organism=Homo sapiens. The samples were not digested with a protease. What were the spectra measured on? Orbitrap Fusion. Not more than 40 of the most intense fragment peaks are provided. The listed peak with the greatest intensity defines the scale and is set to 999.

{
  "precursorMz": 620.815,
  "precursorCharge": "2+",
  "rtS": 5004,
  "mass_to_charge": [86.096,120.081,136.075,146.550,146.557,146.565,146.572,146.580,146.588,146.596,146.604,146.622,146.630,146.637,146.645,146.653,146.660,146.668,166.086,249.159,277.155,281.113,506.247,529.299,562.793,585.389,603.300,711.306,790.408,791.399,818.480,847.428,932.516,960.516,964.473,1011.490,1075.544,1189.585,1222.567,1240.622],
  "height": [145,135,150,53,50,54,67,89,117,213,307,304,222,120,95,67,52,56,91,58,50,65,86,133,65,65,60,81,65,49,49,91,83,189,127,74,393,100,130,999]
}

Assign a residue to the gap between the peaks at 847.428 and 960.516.
gap=113.088; residue=leucine or isoleucine (L/I); residue mass=113.084

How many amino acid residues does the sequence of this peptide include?
It contains 10 residues.

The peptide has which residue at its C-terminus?
That is phenylalanine (F).

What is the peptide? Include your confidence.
{"YLERIDGLDF": 0.99}

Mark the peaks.
86.096 imm(L/I), 120.081 imm(F), 136.075 imm(Y), 166.086 y1, 249.159 a2, 277.155 b2, 281.113 y2, 790.408 b6, 847.428 b7, 932.516 a8, 960.516 b8, 964.473 y8, 1075.544 b9, 1240.622 precursor

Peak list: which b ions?
b2, b6, b7, b8 and b9.